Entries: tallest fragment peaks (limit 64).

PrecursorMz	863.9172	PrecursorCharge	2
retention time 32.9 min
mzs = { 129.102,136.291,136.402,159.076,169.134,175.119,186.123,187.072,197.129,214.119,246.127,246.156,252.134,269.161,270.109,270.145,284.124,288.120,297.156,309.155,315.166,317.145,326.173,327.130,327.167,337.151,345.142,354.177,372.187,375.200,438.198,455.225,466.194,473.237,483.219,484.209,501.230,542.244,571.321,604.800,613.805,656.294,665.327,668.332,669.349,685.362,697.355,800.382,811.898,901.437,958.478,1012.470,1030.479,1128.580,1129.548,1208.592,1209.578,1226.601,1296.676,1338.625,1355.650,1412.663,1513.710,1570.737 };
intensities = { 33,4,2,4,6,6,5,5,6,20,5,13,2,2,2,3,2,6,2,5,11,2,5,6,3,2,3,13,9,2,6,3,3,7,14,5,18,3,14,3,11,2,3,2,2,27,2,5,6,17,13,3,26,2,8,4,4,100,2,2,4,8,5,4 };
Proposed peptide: [Carbamidomethyl]-VGTGEPVETDNPVEAR [70%]
Neutral mass: 1725.820 Da
Identified fragments:
129.102  a1
159.076  internal-GT
169.134  internal-PV-CO
175.119  y1
186.123  a2
187.072  internal-GE
197.129  internal-PV
214.119  b2
246.156  y2
270.109  internal-TGE-H2O
284.124  internal-GEP
288.120  internal-TGE
297.156  b3-H2O
315.166  b3
326.173  internal-EPV
327.130  internal-DNP
345.142  internal-GTGE
354.177  b4-H2O
372.187  b4
375.200  y3
473.237  a5
483.219  b5-H2O
501.230  b5
542.244  internal-PVETD
571.321  y5
604.800  y11-H2O²⁺
613.805  y11²⁺
668.332  y6-NH3
685.362  y6
697.355  b7
800.382  y7
901.437  y8
1012.470  y9-H2O
1030.479  y9
1129.548  y10
1208.592  y11-H2O
1209.578  y11-NH3
1226.601  y11
1338.625  y12-NH3
1355.650  y12
1412.663  y13
1513.710  y14
1570.737  y15

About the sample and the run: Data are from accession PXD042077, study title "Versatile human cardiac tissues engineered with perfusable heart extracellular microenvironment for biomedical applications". The sample was sourced from Sus scrofa domesticus. Conditions of this sample: material: decellularized heart extracellular matrix hydrogel. The protease here was trypsin. Which instrument and fragmentation? Q Exactive HF and HCD.